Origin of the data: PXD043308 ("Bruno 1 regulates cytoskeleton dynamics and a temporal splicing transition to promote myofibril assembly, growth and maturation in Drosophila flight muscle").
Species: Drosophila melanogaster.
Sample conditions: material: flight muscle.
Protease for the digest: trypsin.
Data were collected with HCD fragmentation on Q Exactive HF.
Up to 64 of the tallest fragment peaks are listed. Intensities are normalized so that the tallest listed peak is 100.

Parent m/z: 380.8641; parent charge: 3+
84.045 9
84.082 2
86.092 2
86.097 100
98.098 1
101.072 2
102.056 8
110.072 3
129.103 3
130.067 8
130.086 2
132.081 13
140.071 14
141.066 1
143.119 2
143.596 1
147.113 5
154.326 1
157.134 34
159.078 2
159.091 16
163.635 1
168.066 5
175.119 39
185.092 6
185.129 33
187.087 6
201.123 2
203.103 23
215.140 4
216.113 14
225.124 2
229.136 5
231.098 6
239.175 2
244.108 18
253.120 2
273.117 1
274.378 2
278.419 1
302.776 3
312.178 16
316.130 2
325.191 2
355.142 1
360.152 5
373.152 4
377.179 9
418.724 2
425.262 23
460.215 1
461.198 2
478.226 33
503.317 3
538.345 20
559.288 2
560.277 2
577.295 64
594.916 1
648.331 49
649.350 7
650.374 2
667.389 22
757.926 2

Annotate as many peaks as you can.
175.119 → y1
312.178 → y2
425.262 → y3
538.345 → y4
667.389 → y5
231.098 → b2
325.191 → y5-H2O++
418.724 → y6-NH3++
203.103 → a2
216.113 → internal-GW-CO
244.108 → internal-GW
316.130 → internal-WE
355.142 → internal-EGW-H2O
373.152 → internal-EGW
84.045 → immonium E-H2O
86.097 → immonium L/I
102.056 → immonium E
110.072 → immonium H
159.091 → immonium W

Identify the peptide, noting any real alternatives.
  TEGWEILHR [99%]

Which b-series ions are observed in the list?
b2.

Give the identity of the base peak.
The ion at m/z 86.097 is immonium L/I, corresponding to the immonium ion of leucine or isoleucine.

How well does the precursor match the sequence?
The calculated m/z comes out at 380.8647, for an error of -1.7 ppm.

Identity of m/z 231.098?
The peak at m/z 231.098 is the ion b2, which here means the first 2 residues (TE), charge 1+.